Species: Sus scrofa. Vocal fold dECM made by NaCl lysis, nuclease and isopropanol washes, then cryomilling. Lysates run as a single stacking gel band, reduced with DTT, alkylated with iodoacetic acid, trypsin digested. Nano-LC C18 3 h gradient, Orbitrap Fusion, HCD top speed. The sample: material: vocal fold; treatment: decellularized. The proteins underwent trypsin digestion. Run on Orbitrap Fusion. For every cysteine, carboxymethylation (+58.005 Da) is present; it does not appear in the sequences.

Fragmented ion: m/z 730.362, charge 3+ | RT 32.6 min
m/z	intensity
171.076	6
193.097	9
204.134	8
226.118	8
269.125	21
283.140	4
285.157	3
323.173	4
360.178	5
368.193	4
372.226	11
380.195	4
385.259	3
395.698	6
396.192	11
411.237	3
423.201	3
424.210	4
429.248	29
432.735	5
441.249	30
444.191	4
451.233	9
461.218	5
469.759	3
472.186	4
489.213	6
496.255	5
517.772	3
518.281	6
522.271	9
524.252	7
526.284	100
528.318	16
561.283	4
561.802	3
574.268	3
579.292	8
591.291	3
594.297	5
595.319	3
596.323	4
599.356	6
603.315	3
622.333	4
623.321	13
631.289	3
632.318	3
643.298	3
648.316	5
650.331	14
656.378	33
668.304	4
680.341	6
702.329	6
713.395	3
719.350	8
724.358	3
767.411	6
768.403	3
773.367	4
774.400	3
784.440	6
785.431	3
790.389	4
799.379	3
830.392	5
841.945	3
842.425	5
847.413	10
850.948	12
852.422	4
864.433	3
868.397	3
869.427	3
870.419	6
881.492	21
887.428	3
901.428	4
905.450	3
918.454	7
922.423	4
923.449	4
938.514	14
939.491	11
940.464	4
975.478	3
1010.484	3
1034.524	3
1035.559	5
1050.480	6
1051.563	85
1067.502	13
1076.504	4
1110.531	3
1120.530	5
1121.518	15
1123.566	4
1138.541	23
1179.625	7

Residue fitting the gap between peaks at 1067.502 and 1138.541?
The separation is 71.039, consistent with alanine (A) at residue mass 71.037.

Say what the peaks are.
204.134,y2 +GK
372.226,y4 +PA
429.248,y5 +G
528.318,y6 +V
599.356,y7 +A
656.378,y8 +G
784.440,y9 +Q
881.492,y10 +P
441.249,y10^2
938.514,y11 +G
469.759,y11^2
1051.563,y12 +P[Oxidation]
526.284,y12^2
561.802,y13^2 +A
1179.625,y14 +G
850.948,y21^2
489.213,b5
643.298,b7 +PG
868.397,b10 +PAG
1010.484,b12 +AA
1067.502,b13 +G
1138.541,b14 +A
767.411,y9-NH3
432.735,y10-NH3^2
1034.524,y12-NH3
517.772,y12-NH3^2
842.425,y21-NH3^2
472.186,b5-NH3
922.423,b11-NH3
1050.480,b13-NH3
1120.530,b14-H2O
1121.518,b14-NH3
193.097,a2
461.218,a5
724.358,precursor-H2O^3
171.076,int(P[Oxidation]G)
226.118,int(PQ)
269.125,int(PGN)
283.140,int(GPQ)
285.157,int(GAVG)
323.173,int(PGPA)
380.195,int(PGPAG)
396.192,int(P[Oxidation]GPQ)
423.201,int(PGNPG)
451.233,int(PGPAGA)
524.252,int(P[Oxidation]GPQGA)

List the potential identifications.
GYPGNPGPAGAAGAP[Oxidation]GPQGAVGPAGK
Chance of being right: 0.90

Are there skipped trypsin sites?
It has none.